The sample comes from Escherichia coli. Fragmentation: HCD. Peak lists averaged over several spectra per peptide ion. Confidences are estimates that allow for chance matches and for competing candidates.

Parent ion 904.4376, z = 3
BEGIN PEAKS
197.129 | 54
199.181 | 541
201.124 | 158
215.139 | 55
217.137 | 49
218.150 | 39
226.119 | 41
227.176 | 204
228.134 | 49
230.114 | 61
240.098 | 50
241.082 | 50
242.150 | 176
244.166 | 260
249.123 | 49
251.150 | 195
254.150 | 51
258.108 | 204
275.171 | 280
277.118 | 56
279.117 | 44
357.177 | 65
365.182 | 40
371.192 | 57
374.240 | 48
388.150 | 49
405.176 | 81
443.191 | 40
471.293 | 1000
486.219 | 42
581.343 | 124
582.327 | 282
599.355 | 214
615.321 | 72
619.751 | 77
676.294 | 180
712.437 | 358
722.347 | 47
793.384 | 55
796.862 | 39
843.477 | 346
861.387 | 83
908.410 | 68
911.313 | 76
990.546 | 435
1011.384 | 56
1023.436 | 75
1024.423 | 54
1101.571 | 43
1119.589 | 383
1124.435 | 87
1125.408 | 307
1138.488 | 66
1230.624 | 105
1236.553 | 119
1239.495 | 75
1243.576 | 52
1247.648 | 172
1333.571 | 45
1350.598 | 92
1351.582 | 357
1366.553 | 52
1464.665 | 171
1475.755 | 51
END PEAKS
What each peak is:
  197.129 internal PV
  199.181 a2
  201.124 y2-17
  218.150 y2
  226.119 internal QP
  227.176 b2
  228.134 internal VGA
  230.114 internal QE-28
  240.098 internal QE-18
  242.150 internal IQ
  249.123 internal EF-28
  254.150 internal PVG
  258.108 internal QE
  275.171 y3
  277.118 internal EF
  279.117 internal FM
  357.177 internal DIQ
  371.192 internal IQE
  374.240 y4
  405.176 internal QEF
  471.293 y5
  486.219 internal DIQE
  582.327 y6-17
  599.355 y6
  615.321 y11-18^2
  676.294 b13^2
  712.437 y7
  722.347 b7
  793.384 b8
  796.862 b15^2
  843.477 y8
  861.387 b16^2
  908.410 b9
  990.546 y9
  1023.436 b10
  1024.423 b10 iso1
  1101.571 y10-18
  1119.589 y10
  1230.624 y11-17
  1236.553 b12
  1247.648 y11
  1333.571 b13-18
  1351.582 b13
  1464.665 b14
  1475.755 y13
Possible sequences:
- IIN[Deamidated]GGEHADN[Deamidated]NVDIQEFMIQPVGAK (fairly high)
- IIN[Deamidated]GGEHADNN[Deamidated]VDIQEFMIQPVGAK (very low)
Positional isomers that this scan does not fully resolve.
Modifications: deamidation on N3 and deamidation on N10
Cleavages seen: 17 of 24
Protein match: Enolase (eno, P0A6P9)
Residues: 153-177
Species: Escherichia coli
Residues whose order the peaks leave open: N3-H7, N11-V12, A24-K25